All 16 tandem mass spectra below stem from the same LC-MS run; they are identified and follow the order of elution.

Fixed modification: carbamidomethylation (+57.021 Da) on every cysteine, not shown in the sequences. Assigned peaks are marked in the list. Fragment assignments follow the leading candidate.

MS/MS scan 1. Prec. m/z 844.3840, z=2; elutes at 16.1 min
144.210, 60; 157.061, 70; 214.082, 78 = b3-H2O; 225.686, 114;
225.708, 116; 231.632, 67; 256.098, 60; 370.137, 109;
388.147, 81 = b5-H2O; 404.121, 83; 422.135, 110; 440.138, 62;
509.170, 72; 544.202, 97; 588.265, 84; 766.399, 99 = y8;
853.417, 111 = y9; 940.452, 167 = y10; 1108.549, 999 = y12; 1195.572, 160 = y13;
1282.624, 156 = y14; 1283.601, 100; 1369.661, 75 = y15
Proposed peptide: GSSSSSSPASSASSTTATK (probable)
Chemical formula: C64H110N20O33
Cleavages seen: 7 of 18

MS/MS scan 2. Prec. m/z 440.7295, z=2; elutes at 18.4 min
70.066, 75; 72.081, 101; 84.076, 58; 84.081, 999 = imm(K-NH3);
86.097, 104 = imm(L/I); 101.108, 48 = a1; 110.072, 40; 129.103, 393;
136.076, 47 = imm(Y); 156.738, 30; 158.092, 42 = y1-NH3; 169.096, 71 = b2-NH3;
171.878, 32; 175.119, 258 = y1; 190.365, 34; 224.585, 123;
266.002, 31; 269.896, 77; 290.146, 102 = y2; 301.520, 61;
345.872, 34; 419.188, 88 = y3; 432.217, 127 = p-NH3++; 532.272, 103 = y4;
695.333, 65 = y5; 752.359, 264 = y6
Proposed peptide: KGYIEDR (confident)
Chemical formula: C38H61N11O13
Cleavages seen: 6 of 6
Protein: Glutamine synthetase (OGH68_09730, A0ABY6I683)

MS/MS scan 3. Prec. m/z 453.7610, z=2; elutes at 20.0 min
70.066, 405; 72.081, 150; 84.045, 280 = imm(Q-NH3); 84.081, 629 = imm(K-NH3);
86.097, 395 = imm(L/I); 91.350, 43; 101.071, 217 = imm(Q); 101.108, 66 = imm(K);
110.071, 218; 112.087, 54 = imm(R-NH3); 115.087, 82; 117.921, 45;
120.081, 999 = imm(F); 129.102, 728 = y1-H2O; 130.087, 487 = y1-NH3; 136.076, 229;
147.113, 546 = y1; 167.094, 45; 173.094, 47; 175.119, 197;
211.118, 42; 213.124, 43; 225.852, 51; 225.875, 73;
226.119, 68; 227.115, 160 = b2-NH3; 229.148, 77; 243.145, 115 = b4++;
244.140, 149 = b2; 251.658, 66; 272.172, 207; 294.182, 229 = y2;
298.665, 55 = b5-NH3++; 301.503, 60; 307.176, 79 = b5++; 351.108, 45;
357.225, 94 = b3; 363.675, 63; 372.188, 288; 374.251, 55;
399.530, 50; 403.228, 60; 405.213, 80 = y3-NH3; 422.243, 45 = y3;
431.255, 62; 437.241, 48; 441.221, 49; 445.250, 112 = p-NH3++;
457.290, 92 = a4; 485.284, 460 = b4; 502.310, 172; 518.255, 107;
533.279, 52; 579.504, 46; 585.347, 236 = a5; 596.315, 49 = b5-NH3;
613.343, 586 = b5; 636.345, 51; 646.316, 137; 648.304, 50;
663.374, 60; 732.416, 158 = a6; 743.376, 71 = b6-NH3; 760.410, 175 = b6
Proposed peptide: SRIQQFK (confident)
Chemical formula: C40H67N13O11
Cleavages seen: 5 of 6
Protein: Large ribosomal subunit protein bL19 (rplS, A0ABY6ICF9)

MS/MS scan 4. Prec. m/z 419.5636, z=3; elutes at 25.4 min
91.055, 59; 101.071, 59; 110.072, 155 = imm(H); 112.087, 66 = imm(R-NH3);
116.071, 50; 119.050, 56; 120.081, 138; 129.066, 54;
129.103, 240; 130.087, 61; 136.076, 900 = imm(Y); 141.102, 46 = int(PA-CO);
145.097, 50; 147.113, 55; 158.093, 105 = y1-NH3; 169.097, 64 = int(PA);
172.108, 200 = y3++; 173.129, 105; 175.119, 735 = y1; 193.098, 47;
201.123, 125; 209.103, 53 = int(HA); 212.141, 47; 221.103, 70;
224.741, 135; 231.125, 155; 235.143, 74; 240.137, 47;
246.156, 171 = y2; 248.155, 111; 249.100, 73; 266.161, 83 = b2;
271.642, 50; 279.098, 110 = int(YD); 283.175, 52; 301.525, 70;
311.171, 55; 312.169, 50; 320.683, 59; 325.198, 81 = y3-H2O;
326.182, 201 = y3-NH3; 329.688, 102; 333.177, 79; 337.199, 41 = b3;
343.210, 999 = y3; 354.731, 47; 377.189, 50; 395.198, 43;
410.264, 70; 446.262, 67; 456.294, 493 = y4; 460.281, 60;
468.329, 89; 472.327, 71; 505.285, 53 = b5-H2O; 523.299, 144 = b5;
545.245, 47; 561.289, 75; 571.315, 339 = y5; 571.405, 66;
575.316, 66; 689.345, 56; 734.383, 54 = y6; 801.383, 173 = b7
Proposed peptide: KHASVYDLPAR (confident)
Chemical formula: C56H89N17O16
Cleavages seen: 8 of 10

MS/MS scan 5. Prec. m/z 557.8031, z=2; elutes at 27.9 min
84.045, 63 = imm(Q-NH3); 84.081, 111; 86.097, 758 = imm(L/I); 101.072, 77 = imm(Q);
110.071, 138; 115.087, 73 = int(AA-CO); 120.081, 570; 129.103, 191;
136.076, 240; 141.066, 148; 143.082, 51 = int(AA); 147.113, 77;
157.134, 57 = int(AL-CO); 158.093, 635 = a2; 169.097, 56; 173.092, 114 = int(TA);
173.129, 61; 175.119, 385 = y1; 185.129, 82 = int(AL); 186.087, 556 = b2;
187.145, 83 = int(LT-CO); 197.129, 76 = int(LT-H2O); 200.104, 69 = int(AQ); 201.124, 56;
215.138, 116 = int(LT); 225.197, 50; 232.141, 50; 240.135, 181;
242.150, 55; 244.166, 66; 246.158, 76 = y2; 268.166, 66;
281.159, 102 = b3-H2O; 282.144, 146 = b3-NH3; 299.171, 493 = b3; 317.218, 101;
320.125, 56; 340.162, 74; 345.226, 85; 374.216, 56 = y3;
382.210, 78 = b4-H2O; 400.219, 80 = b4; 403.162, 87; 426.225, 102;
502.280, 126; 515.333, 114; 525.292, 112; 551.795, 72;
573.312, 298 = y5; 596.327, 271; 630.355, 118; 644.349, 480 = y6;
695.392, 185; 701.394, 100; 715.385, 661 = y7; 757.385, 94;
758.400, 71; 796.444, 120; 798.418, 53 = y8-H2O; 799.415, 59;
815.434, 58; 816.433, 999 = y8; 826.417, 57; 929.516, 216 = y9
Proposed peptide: NALTAAAQQAR (confident)
Chemical formula: C45H79N17O16
Cleavages seen: 8 of 10
Protein: histidine kinase (OGH68_24765, A0ABY6IBI3)
Probable co-eluting peptide: EATNADAVLGR, charge 2, m/z 558.79; its peaks: y2 232.141, y3 345.226, y5 515.333, y6 630.355, y7 701.394, y8 815.434

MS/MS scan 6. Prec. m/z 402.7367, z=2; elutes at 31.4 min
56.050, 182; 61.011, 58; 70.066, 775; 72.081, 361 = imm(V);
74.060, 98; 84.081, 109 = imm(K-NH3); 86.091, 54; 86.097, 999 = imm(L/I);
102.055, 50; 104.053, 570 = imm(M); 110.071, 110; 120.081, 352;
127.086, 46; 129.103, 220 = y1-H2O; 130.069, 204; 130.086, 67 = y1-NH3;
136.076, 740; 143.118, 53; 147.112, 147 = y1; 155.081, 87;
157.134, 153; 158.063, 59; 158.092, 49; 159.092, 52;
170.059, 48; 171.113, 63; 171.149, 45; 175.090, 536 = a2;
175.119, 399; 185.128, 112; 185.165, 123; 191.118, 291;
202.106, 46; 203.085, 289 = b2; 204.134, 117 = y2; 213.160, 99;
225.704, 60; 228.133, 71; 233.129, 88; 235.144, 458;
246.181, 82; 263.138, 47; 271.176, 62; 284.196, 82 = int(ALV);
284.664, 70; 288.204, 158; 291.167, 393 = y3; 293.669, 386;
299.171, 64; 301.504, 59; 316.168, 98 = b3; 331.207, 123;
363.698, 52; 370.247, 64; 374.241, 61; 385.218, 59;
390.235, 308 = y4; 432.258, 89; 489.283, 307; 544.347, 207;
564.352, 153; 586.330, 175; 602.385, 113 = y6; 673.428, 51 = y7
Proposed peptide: MALVVSGK (confident)
Chemical formula: C35H65N9O10S
Cleavages seen: 7 of 7
Protein: CoA ester lyase (OGH68_31135, A0ABY6IEN8)

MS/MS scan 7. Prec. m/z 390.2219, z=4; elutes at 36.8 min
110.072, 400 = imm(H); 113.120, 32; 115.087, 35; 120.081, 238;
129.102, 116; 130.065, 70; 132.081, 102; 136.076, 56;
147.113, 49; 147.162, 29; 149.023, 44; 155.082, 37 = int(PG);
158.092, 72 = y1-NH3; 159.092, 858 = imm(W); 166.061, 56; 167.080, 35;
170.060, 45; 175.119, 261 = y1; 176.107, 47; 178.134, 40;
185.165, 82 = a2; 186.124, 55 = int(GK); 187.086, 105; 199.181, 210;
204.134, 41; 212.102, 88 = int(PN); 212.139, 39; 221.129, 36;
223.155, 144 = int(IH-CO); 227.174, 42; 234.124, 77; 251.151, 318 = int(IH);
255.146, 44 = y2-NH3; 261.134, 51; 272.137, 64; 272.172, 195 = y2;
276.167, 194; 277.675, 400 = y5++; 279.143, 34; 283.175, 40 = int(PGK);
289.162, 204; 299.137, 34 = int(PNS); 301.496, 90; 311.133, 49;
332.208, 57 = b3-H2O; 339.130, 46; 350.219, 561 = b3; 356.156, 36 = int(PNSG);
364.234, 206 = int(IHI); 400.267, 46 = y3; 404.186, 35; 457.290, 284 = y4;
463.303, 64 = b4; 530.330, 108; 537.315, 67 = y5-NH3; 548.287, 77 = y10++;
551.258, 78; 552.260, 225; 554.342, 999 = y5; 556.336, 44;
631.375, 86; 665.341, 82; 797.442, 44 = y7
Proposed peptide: VIHIPNSGWPGKPR (confident)
Chemical formula: C72H112N22O17
Cleavages seen: 8 of 13
Protein: Glycosyltransferase (OGH68_11745, A0ABY6I7Y7)

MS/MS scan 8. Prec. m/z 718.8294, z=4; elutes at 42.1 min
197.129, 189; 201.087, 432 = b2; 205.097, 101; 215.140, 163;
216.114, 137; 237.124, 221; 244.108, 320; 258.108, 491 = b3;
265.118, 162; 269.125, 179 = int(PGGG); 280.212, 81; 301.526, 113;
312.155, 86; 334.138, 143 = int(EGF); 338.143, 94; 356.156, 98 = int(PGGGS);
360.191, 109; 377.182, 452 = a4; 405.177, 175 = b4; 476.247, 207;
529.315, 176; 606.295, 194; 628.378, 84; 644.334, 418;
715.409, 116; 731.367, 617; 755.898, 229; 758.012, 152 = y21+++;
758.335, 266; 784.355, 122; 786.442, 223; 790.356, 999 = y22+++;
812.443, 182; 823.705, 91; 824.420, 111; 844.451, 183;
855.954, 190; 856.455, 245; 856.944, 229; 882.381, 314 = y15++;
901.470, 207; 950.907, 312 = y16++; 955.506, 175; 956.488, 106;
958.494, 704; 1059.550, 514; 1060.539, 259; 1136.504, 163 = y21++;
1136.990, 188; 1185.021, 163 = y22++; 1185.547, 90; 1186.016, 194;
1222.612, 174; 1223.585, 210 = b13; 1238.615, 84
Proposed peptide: AEGFVPGGGSLHNMMSAHGPDRETFDR (probable)
Chemical formula: C121H182N38O40S2
Cleavages seen: 8 of 26
Protein: Homogentisate 1,2-dioxygenase (hmgA, A0ABY6I5Z8)

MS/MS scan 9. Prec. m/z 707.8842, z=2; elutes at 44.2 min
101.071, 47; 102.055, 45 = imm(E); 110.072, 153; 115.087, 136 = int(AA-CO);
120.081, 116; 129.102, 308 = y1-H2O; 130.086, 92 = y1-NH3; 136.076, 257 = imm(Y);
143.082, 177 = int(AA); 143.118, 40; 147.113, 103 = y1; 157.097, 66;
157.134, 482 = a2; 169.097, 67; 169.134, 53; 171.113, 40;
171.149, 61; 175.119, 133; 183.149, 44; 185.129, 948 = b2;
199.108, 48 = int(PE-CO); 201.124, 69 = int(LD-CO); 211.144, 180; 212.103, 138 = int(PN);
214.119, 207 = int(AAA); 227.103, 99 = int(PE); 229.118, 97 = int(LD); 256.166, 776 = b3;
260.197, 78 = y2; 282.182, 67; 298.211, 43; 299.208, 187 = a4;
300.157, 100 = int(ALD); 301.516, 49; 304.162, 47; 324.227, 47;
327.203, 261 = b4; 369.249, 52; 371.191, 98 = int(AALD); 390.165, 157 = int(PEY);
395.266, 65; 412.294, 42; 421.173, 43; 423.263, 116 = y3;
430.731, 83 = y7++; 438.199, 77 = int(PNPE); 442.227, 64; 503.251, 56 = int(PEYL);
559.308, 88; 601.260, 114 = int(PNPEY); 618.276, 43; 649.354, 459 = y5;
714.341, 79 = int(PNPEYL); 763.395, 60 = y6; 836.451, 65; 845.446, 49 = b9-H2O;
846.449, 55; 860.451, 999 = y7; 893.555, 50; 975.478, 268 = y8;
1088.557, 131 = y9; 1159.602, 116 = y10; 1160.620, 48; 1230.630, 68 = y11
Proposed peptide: LAAALDPNPEYLK (confident)
Chemical formula: C65H103N15O20
Cleavages seen: 10 of 12

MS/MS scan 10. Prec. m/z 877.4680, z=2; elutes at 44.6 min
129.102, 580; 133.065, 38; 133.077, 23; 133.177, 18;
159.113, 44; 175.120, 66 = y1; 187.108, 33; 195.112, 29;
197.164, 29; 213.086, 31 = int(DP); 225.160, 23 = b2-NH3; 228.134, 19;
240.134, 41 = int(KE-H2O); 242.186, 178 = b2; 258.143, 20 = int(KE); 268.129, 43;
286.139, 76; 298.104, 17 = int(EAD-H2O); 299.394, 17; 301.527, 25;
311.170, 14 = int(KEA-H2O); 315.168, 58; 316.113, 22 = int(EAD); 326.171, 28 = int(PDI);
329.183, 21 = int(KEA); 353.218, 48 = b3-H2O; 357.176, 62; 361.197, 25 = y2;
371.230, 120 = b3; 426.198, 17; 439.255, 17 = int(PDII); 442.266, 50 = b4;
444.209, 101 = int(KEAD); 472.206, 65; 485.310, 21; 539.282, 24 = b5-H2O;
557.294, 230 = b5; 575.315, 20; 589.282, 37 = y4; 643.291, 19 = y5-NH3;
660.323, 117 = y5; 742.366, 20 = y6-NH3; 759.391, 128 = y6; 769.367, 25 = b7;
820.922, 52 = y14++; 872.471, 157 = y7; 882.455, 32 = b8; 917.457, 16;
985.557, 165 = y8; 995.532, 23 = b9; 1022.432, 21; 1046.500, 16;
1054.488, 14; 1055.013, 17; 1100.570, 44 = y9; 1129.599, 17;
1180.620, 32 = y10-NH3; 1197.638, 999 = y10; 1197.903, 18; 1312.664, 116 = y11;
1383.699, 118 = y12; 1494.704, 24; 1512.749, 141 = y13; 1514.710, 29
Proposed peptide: LKEADPDIIVANNWR (confident)
Chemical formula: C78H124N22O24
Cleavages seen: 13 of 14
Protein: Methionyl-tRNA formyltransferase (OGH68_30800, A0ABY6IEU9)

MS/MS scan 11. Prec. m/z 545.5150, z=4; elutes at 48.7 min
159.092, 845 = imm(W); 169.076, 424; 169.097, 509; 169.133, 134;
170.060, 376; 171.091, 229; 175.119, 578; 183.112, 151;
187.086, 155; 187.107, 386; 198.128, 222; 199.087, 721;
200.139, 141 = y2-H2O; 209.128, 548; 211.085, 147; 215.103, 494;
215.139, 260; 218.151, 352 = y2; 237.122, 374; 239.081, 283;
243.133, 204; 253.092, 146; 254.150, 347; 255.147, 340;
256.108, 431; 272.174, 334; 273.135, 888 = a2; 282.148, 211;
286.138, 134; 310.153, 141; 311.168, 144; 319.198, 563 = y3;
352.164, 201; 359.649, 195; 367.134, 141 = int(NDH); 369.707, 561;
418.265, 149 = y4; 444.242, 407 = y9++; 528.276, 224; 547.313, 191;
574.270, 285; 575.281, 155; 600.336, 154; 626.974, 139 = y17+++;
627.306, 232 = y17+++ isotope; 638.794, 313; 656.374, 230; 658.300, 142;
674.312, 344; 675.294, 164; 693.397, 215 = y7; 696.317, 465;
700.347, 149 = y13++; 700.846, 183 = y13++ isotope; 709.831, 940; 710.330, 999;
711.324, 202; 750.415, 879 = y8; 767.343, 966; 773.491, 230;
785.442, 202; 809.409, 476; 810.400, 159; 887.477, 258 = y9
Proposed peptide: NWINDHFTYTHGFGAVTAK (probable)
Chemical formula: C101H139N27O28
Cleavages seen: 8 of 18
Protein: UPF0182 protein OGH68_24340 (OGH68_24340, A0ABY6II32)

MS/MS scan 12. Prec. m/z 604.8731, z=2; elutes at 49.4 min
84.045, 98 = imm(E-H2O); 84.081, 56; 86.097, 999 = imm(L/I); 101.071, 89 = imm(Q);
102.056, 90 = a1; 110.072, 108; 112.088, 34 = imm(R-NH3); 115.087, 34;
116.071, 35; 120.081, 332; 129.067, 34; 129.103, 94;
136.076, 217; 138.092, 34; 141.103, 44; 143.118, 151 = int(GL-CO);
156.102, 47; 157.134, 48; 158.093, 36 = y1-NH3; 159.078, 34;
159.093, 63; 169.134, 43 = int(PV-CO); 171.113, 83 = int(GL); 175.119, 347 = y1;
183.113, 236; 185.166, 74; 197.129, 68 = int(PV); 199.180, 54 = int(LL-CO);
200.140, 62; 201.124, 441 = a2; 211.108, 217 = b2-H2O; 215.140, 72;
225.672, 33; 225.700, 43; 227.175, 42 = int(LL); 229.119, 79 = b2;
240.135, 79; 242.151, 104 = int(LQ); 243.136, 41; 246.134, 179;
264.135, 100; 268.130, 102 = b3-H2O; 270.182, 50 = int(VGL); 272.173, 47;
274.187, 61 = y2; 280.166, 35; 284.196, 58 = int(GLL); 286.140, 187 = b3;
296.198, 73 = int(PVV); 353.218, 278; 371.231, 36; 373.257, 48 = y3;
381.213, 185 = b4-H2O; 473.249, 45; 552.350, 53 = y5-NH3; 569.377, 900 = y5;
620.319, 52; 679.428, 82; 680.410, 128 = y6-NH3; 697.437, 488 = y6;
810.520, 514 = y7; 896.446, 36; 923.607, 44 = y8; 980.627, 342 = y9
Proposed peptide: EVGLLQPVVVR (confident)
Chemical formula: C55H97N15O15
Cleavages seen: 8 of 10
Protein: ParB/RepB/Spo0J family partition protein (OGH68_18600, A0ABY6I8H0)

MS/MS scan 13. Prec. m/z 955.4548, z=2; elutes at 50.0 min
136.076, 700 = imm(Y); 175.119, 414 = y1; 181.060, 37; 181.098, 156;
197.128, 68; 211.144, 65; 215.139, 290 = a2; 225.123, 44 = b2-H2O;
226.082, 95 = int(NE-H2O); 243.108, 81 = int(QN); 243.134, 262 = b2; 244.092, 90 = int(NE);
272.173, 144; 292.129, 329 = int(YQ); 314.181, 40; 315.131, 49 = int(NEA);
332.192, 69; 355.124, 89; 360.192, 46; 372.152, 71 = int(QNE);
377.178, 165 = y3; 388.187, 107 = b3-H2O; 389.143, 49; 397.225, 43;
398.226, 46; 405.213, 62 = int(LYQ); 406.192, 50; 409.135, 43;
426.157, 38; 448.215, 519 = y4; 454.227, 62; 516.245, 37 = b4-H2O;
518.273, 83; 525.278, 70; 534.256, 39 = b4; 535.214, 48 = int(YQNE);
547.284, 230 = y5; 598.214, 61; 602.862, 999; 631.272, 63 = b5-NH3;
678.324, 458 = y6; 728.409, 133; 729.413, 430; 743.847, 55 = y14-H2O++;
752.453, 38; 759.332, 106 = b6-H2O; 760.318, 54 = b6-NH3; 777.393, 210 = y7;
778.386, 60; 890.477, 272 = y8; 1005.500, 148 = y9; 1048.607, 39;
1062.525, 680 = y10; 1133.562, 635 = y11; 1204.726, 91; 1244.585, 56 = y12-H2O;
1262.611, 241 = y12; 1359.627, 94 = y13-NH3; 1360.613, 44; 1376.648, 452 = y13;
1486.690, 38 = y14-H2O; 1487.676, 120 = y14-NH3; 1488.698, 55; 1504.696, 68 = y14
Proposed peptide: ELYQNEAGDLVMVASDR (confident)
Chemical formula: C80H128N22O30S
Cleavages seen: 14 of 16

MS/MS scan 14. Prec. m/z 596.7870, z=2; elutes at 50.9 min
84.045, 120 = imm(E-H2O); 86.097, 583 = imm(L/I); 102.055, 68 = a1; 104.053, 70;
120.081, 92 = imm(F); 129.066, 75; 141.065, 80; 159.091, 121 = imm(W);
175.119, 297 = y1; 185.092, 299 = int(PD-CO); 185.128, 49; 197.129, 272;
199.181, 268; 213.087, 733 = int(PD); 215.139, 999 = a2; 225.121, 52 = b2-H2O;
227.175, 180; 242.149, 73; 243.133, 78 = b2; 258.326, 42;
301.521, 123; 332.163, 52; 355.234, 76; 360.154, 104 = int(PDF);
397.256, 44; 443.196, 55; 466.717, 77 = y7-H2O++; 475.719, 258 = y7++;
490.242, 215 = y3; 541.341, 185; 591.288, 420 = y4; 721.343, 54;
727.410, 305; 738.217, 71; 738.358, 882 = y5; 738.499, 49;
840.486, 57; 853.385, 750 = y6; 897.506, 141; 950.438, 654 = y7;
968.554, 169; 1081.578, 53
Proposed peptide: ELPDFTWER (confident)
Chemical formula: C55H77N13O17
Cleavages seen: 6 of 8

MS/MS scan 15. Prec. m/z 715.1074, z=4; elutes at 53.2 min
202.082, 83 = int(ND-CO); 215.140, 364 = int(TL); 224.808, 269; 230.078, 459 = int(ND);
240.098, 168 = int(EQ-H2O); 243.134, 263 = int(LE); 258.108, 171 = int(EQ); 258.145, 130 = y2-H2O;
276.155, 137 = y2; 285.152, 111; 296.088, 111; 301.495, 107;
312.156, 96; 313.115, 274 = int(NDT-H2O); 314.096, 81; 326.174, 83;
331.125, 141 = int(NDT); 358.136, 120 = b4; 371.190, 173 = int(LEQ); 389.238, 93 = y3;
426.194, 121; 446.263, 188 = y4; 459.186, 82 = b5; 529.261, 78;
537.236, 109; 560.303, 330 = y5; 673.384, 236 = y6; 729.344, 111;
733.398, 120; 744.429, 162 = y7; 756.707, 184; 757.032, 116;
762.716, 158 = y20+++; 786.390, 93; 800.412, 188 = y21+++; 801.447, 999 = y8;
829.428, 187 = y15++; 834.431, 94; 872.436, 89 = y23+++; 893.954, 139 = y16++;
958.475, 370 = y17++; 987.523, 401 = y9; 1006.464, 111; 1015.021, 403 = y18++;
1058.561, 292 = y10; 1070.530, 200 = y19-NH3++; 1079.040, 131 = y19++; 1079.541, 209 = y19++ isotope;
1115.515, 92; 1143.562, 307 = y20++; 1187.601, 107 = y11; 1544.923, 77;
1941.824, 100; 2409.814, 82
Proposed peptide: GANDTLEQLEEARDKEAWGAINGLEK (confident)
Chemical formula: C121H193N35O45
Cleavages seen: 19 of 25

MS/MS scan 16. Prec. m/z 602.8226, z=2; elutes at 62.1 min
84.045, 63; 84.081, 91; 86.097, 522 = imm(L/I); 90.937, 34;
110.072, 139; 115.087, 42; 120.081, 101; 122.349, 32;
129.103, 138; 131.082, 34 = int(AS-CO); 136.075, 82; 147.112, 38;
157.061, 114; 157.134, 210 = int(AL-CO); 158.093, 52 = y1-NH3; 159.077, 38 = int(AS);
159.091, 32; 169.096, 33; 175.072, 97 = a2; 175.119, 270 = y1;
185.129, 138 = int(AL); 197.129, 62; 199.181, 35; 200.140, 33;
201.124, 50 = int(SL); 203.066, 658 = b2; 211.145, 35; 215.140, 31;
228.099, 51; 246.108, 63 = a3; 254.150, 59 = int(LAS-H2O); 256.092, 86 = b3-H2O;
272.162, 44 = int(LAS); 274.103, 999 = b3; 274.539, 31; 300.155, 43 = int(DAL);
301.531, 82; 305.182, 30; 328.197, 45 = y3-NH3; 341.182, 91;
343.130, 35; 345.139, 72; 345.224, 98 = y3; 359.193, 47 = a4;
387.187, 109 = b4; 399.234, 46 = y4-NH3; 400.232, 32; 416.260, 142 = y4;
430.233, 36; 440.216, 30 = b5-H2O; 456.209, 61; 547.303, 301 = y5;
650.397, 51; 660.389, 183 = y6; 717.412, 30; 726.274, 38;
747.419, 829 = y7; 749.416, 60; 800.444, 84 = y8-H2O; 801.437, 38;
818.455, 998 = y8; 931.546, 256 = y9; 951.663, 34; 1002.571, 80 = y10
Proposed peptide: SDALASLMAGLR (confident)
Chemical formula: C50H89N15O17S
Cleavages seen: 9 of 11

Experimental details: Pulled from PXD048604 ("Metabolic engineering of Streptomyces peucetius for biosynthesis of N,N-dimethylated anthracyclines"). Sample: Streptomyces peucetius subsp. caesius. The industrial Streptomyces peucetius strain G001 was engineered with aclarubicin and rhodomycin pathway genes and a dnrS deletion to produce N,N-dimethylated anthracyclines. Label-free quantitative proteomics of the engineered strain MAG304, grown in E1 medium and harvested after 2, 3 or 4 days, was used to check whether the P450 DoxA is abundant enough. Proteins were cut into peptides with trypsin. Acquired on Q Exactive HF with HCD.